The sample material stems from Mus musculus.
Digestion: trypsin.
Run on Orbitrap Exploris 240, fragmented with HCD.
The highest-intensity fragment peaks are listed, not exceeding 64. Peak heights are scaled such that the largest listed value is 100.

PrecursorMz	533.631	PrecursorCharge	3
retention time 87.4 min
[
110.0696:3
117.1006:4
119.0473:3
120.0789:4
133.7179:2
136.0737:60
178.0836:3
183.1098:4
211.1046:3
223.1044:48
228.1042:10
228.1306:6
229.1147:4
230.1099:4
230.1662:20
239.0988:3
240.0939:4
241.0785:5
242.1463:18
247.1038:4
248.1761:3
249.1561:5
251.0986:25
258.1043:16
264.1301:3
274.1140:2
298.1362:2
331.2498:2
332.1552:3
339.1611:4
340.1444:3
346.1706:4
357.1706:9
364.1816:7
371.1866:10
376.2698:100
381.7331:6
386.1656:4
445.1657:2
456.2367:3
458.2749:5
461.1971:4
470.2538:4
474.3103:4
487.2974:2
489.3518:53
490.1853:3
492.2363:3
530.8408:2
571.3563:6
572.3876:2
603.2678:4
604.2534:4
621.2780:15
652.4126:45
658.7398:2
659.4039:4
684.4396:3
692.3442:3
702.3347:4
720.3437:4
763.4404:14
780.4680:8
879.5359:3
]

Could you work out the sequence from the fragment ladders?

Precursor m/z 533.631 at 3+ works out to 1597.871 Da neutral mass.

y series, C-terminal end first, starting from the mass of water plus a proton (19.018):
y1 376.2698: +357.2520 = K(+229.16)
y2 489.3518: +113.0820 = L/I
y3 652.4126: +163.0608 = Y
y4 780.4680: +128.0554 = Q
y5 879.5359: +99.0679 = V
Last y ion to whole peptide (MH+): 719.34 = residues not identified by this step

b ions, from the N-terminus, starting at a proton (1.007):
b2 251.0986: +250.0913 = a gap that fits S + Y (order open)
b3 364.1816: +113.0830 = L/I
b4 492.2363: +128.0547 = Q
b5 621.2780: +129.0417 = E
b6 720.3437: +99.0657 = V

These singly charged ions give only part of the sequence: {250.0913}LQEVVQYLK(tmt). L stands for leucine or isoleucine, which have the same mass.

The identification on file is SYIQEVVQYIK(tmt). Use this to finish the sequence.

The gap of 250.0913 is SY, calculated 250.095.
Total: 1597.892 Da calculated, 1597.871 Da from the precursor.

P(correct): 99%
Annotated peaks: 136.0737 [immonium Y], 211.1046 [int. EV-H2O], 223.1044 [a2], 228.1306 [int. VQ], 229.1147 [int. EV], 230.1099 [int. QE-CO], 230.1662 [whole tag], 240.0939 [int. QE-H2O], 242.1463 [int. IQ], 251.0986 [b2], 258.1043 [int. QE], 339.1611 [int. QEV-H2O], 346.1706 [b3-H2O], 357.1706 [int. QEV], 364.1816 [b3], 371.1866 [int. IQE], 376.2698 [y1], 456.2367 [int. QEVV], 470.2538 [int. IQEV], 489.3518 [y2], 492.2363 [b4], 603.2678 [b5-H2O], 604.2534 [b5-NH3], 621.2780 [b5], 652.4126 [y3], 702.3347 [b6-H2O], 720.3437 [b6], 763.4404 [y4-NH3], 780.4680 [y4], 879.5359 [y5]